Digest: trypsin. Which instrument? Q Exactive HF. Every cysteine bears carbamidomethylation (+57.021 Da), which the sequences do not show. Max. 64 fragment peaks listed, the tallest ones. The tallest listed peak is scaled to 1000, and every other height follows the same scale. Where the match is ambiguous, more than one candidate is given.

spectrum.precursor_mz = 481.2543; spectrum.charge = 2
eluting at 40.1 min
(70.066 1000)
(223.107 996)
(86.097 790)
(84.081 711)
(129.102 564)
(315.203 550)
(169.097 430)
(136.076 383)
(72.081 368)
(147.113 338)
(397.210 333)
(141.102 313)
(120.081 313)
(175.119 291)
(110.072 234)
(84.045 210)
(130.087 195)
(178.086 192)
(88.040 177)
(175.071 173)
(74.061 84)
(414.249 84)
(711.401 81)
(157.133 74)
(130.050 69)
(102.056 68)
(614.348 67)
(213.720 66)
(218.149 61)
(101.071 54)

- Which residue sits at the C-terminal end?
  Residue: lysine (K).

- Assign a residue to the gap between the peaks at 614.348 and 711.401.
  The residue mass of proline (P) is 97.053, which matches the gap of 97.053.

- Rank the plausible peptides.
  #1 SYPALDPAK (0.99)

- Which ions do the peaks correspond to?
  70.07 immonium P, 84.08 immonium K-NH3, 86.10 immonium L/I, 88.04 immonium D, 129.10 y1-H2O, 130.09 y1-NH3, 136.08 immonium Y, 141.10 internal PA-CO, 147.11 y1, 169.10 internal PA, 218.15 y2, 223.11 a2, 315.20 y3, 614.35 y6, 711.40 y7

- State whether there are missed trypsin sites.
  Missed cleavages: none.

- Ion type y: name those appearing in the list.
  y1, y2, y3, y6 and y7.

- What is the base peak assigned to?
  m/z 70.066 = immonium P; the immonium ion of proline.